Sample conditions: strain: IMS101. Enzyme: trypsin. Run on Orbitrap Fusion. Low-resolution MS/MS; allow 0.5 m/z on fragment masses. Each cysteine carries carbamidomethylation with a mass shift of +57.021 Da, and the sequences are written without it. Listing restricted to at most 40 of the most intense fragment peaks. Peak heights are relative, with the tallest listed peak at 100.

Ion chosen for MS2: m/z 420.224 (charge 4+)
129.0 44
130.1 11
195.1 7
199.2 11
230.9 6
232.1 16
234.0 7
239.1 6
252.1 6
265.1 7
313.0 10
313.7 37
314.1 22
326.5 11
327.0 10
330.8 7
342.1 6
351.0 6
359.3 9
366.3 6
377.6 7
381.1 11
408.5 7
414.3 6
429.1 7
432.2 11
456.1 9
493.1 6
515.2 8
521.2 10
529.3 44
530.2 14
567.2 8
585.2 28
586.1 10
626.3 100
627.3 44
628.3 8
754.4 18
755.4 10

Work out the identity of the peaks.
ion	m/z
y2	232.1
y5^2	265.1
y6^2	313.7
a3	314.1
b3	342.1
y7^2	377.6
b4-H2O	381.1
y4	432.2
b5	456.1
y5	529.3
y5 iso1	530.2
b6-H2O	567.2
b6	585.2
b6 iso1	586.1
y6	626.3
y6 iso1	627.3
y7	754.4
y7 iso1	755.4

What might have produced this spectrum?
GM(ox)HGGEIIIKPPAEGR - near certain, 99%

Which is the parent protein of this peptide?
glutamate synthase (ferredoxin) (Tery_0466, Q119A1), residues 1365 to 1380.

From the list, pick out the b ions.
b3, b5 and b6.